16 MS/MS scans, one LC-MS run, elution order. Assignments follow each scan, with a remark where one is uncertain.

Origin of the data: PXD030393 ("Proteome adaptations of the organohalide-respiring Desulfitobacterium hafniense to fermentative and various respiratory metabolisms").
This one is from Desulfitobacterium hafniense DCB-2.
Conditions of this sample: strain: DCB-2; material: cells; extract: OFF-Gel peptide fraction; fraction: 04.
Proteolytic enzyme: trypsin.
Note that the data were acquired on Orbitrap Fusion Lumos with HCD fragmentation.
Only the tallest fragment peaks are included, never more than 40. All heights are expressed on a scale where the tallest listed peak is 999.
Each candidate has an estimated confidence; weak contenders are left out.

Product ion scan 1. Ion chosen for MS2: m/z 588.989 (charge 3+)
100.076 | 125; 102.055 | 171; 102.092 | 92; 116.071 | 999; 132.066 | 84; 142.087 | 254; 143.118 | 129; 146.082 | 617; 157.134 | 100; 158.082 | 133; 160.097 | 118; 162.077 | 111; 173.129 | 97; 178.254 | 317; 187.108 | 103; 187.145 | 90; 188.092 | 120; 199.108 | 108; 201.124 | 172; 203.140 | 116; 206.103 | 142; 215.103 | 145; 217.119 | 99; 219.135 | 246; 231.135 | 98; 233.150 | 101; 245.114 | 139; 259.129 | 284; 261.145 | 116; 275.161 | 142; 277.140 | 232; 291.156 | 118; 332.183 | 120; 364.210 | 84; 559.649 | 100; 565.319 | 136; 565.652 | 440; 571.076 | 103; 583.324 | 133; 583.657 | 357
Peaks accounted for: none made
Possible peptides: unknown

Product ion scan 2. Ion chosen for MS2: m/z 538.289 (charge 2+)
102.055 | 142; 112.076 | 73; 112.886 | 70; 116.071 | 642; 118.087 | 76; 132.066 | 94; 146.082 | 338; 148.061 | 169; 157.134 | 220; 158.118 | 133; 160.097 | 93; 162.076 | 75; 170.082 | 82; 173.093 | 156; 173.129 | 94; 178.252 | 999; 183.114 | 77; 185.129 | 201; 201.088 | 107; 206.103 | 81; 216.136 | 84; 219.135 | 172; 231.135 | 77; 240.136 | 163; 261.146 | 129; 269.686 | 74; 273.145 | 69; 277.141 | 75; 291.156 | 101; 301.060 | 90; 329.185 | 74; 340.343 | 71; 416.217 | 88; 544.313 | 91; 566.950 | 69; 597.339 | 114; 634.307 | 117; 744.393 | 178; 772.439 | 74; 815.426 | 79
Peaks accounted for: none made
Possible peptides: no reliable match

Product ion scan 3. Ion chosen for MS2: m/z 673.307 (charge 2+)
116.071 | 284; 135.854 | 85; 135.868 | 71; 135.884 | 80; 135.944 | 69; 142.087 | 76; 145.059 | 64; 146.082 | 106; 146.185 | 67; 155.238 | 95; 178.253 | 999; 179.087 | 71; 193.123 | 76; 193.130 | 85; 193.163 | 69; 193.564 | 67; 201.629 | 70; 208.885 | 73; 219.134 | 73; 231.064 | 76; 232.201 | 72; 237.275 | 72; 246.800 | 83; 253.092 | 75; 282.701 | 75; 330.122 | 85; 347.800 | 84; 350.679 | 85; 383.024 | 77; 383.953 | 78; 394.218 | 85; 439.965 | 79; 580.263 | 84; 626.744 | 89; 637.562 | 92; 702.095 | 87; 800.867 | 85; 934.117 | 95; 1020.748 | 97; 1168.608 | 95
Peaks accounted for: none made
Possible peptides: none found

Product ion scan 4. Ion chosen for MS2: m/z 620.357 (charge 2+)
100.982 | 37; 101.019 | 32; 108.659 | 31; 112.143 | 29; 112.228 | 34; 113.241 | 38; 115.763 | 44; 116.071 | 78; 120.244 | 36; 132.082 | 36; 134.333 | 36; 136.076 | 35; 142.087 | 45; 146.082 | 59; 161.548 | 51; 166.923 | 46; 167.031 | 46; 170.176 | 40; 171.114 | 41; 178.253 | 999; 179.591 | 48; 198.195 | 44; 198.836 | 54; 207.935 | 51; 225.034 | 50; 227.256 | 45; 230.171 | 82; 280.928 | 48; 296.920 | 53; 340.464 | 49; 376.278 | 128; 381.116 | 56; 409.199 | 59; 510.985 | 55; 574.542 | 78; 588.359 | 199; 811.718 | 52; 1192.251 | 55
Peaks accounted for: none made
Possible peptides: no reliable match

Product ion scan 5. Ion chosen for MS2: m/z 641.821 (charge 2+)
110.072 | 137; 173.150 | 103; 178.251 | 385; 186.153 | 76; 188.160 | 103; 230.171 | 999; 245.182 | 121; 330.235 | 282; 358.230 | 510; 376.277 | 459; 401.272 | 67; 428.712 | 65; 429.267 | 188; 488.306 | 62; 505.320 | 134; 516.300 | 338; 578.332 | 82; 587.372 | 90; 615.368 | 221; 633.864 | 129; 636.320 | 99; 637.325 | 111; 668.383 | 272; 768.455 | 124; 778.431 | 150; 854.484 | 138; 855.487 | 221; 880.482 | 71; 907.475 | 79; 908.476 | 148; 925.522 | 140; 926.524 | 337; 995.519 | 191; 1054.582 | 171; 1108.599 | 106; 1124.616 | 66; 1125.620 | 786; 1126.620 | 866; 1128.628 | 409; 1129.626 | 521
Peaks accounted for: none made
Possible peptides: no peptide assigned
Several fragments fit a peptide of similar m/z: (tmt)-QASVYEK(tmt)/2 at m/z 641.88, with y1+ (376.277) | b2+ (429.267) | y2+ (505.320) | b3+ (516.300) | b4+ (615.368) | y3+ (668.383) | b5+ (778.431) | y5+ (854.484) | b6+ (907.475) | y6+ (925.522)

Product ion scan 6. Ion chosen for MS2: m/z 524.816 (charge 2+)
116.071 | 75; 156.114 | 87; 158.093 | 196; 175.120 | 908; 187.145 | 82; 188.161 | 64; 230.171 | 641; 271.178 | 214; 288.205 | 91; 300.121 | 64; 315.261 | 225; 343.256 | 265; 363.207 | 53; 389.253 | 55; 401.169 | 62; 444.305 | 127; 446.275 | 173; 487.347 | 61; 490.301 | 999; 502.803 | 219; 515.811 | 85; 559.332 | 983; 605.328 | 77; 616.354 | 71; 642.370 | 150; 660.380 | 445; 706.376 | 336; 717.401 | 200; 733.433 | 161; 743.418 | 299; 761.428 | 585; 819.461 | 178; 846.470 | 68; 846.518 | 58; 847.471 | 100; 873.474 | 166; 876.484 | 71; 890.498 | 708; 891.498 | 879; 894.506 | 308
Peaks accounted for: y1-NH3+ (158.093) | y1+ (175.120) | whole tag (230.171) | y2-NH3+ (271.178) | y2+ (288.205) | a1+ (315.261) | b1+ (343.256) | y3+ (389.253) | b2+ (444.305) | y4+ (490.301) | parent-H2O++ (515.811) | b3+ (559.332) | y5+ (605.328) | b4-H2O+ (642.370) | b4+ (660.380) | y6+ (706.376) | a5+ (733.433) | b5-H2O+ (743.418) | b5+ (761.428)
Possible peptides:
* (tmt)-ITDTTLR: 95%
Theoretical neutral mass: 1047.6127 Da | Share of listed intensity explained: 65% | Backbone bonds with an ion: 6 of 6 | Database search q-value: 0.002 | Protein match: Acetyl-CoA carboxylase, biotin carboxyl carrier protein (Dhaf_3508, B8FQ65)

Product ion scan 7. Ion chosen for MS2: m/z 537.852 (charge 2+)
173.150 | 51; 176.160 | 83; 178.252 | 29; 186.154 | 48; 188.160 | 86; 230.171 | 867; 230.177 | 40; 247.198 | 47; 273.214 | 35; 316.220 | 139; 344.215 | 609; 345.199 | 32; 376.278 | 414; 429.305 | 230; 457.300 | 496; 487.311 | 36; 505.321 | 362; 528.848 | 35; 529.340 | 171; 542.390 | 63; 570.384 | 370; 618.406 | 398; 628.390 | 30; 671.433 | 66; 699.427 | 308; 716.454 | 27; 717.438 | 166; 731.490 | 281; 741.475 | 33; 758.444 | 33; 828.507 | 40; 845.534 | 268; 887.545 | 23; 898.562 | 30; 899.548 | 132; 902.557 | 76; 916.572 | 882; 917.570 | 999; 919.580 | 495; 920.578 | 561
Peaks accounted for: whole tag (230.171) | parent-H2O++ (528.848) | parent-NH3++ (529.340)
Possible peptides:
* (tmt)-VMLTLLR: 25%

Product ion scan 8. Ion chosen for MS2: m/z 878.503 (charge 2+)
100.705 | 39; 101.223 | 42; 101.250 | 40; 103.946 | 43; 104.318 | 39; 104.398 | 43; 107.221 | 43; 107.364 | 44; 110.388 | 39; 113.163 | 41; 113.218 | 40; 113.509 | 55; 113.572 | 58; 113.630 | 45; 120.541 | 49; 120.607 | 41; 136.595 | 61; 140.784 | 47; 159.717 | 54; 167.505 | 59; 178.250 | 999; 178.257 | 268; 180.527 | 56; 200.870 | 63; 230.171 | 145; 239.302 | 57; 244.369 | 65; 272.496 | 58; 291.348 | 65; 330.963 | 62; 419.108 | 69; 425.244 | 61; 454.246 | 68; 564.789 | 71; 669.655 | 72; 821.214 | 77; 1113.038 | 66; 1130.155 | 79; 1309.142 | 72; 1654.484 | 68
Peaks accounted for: none made
Possible peptides: unknown

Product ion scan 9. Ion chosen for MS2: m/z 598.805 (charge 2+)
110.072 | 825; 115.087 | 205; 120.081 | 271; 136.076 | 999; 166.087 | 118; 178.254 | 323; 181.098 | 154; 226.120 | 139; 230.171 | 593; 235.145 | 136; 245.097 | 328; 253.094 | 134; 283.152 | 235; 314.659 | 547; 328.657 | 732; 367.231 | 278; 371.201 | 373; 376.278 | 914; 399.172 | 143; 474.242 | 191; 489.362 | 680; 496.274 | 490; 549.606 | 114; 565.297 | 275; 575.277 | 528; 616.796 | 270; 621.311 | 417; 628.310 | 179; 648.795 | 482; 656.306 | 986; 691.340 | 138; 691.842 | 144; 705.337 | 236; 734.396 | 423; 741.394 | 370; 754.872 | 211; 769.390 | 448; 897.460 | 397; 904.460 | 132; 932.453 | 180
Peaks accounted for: none made
Possible peptides: unassigned

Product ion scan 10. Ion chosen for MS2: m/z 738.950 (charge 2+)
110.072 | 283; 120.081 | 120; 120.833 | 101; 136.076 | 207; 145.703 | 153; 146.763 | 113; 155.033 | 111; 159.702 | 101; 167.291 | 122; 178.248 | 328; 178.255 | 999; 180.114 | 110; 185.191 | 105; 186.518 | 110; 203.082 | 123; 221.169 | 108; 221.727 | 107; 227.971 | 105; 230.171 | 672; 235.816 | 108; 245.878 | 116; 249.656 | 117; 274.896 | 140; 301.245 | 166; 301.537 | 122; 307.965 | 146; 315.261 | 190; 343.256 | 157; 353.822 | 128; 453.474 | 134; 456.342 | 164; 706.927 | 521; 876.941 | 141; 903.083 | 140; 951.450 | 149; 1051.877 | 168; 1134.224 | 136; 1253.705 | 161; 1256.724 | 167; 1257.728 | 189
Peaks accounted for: none made
Possible peptides: no confident match

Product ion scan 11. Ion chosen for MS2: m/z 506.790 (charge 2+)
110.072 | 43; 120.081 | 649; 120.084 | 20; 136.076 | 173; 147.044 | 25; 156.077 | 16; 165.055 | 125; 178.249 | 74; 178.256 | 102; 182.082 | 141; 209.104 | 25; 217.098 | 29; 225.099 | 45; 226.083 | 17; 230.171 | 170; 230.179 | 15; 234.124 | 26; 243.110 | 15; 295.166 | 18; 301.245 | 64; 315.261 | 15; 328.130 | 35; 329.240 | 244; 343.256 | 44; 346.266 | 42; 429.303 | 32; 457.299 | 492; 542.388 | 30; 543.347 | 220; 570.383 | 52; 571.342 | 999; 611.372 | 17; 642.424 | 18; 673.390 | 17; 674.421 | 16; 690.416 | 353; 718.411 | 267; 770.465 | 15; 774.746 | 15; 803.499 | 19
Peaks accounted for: none made
Possible peptides: no confident match

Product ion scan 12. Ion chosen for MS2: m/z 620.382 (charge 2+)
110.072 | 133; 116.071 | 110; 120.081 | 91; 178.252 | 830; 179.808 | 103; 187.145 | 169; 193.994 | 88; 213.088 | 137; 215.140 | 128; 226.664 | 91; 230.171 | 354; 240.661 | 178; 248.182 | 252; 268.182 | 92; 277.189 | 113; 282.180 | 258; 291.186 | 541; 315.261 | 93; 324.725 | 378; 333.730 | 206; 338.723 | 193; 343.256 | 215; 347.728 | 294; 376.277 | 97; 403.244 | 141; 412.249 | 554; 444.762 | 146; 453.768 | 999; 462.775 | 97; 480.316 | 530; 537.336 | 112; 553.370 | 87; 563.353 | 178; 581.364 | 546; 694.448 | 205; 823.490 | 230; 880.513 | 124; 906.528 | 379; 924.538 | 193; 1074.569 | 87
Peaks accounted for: imm(H) (110.072) | internal TI-CO (187.145) | internal TI (215.140) | whole tag (230.171) | a1+ (315.261) | b4-H2O++ (338.723) | b1+ (343.256) | b4++ (347.728) | b5-H2O++ (403.244) | b5++ (412.249) | b6-H2O++ (453.768) | b6++ (462.775) | b2+ (480.316) | a3+ (553.370) | b3-H2O+ (563.353) | b3+ (581.364) | b4+ (694.448) | b5+ (823.490) | b6-H2O+ (906.528) | b6+ (924.538)
Possible peptides:
* (tmt)-LHTIETLLA: 70%

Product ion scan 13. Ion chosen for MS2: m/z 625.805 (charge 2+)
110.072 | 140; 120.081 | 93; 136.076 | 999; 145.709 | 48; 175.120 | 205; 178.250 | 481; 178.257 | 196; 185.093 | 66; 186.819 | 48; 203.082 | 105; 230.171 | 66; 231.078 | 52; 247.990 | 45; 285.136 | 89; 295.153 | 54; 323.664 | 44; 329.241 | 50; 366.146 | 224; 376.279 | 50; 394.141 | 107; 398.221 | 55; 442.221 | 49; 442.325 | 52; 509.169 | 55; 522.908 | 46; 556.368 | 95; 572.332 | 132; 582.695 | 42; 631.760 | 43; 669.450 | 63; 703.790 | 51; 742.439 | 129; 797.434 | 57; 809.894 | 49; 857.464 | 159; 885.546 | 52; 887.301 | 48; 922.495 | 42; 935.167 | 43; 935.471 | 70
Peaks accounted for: none made
Possible peptides: unassigned

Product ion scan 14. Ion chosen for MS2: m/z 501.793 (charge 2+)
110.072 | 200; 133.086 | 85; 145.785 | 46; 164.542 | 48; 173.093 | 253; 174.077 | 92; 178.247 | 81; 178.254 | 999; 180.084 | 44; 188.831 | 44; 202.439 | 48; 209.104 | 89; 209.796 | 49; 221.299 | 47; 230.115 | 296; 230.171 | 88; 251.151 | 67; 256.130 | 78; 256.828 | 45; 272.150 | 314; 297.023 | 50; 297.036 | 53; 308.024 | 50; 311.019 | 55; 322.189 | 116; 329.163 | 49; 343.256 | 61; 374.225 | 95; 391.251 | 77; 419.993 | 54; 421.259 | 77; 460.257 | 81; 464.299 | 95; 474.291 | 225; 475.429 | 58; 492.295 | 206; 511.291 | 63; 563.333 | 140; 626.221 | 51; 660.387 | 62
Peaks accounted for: none made
Possible peptides: unidentified

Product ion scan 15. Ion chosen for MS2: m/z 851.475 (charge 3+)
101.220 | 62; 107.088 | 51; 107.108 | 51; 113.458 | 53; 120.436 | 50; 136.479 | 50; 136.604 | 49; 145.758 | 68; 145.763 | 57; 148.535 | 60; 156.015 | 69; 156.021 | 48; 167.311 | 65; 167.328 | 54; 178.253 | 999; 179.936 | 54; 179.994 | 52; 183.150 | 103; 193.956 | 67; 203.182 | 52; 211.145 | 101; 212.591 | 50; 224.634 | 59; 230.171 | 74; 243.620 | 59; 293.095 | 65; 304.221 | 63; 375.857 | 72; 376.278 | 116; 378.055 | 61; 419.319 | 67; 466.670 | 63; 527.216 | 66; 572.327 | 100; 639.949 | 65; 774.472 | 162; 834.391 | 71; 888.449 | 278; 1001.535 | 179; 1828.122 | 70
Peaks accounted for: none made
Possible peptides: no confident match

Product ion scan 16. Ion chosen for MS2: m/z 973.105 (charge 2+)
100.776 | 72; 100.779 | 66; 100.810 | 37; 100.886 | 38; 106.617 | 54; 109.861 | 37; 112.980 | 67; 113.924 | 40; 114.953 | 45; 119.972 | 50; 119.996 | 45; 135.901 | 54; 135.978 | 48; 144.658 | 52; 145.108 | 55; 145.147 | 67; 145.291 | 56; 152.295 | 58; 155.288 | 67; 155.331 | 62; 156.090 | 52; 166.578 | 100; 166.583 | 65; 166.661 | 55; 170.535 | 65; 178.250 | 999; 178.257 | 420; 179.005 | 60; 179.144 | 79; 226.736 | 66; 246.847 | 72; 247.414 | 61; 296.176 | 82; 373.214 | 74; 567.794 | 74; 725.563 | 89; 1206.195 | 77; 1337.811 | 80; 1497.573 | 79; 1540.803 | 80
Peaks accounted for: none made
Possible peptides: not identified